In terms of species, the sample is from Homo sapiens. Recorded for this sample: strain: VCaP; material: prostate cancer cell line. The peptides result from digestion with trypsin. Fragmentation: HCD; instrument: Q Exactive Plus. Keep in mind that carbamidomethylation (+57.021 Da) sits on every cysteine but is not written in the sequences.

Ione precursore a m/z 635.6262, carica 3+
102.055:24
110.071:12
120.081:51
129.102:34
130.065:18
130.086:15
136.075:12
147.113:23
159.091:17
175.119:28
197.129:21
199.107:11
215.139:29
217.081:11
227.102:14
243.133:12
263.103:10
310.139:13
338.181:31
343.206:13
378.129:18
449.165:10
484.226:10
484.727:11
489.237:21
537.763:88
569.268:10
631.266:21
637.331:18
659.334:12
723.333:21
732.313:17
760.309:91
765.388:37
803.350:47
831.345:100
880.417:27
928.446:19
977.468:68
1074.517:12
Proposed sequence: RSEEEEAPPDGAVAEYR (confidence 99%)
Calculated mass: 1903.8548 Da
Mass error: +1.0 ppm
Intensity explained: 63%
Backbone bonds with an ion: 9 of 16
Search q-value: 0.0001
Observed mass: 1903.857 Da
Residues whose order the peaks leave open: R1-E5, G11-A12, V13-E15
Identified fragments:
m/z 175.12: y1
m/z 338.18: y2
m/z 637.33: y5
m/z 765.39: y7
m/z 880.42: y8
m/z 977.47: y9
m/z 489.24: y9++
m/z 1074.52: y10
m/z 537.76: y10++
m/z 631.27: b5
m/z 760.31: b6
m/z 831.35: b7
m/z 732.31: a6
m/z 803.35: a7
m/z 217.08: internal SE
m/z 310.14: internal PPD
m/z 102.06: immonium E
m/z 136.08: immonium Y